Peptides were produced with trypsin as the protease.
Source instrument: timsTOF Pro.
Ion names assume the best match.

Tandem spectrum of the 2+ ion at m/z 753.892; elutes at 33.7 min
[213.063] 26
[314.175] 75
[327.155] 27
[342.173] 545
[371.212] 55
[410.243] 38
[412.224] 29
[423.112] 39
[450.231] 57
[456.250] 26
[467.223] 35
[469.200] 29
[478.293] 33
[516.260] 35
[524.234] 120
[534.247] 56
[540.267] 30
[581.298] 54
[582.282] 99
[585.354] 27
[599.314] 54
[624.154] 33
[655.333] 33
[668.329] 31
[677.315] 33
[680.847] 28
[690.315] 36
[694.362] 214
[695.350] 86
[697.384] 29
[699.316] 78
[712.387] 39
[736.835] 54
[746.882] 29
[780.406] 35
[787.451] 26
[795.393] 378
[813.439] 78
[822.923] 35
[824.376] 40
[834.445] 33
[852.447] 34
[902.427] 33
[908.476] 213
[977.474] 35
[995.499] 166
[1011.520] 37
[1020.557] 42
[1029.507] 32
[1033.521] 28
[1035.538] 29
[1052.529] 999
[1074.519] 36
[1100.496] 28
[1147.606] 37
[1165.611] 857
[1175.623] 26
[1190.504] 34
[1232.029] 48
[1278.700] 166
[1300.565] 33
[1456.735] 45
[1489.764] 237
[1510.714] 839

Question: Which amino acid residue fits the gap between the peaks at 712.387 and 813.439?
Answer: The separation is 101.052, consistent with threonine (T) at residue mass 101.048.

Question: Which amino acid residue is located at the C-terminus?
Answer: Arginine, symbol R.

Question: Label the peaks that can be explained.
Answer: y3 (467.223), y4 (524.234), y6 (694.362), y7 (795.393), y8 (908.476), y9 (995.499), y10 (1052.529), y11 (1165.611), y12 (1278.700), b3 (342.173), b6 (599.314), b7 (712.387), b8 (813.439), y6-NH3 (677.315), y11-H2O (1147.606), b6-H2O (581.298), b6-NH3 (582.282), b9-H2O (852.447), a3 (314.175)

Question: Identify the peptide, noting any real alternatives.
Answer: NNIIGSLTGIGYER
P(correct): 0.99

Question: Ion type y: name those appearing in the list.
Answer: y3, y4, y6, y7, y8, y9, y10, y11 and y12.

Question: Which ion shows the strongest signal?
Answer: m/z 1052.529 is labelled y10, which refers to the last 10 residues (GSLTGIGYER), charge 1+.

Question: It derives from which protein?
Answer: ferric-chelate reductase (NADPH) (PDIGIT_LOCUS12395, A0A9W4XP79), residues 157 to 170.

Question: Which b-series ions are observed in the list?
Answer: b3, b6, b7 and b8.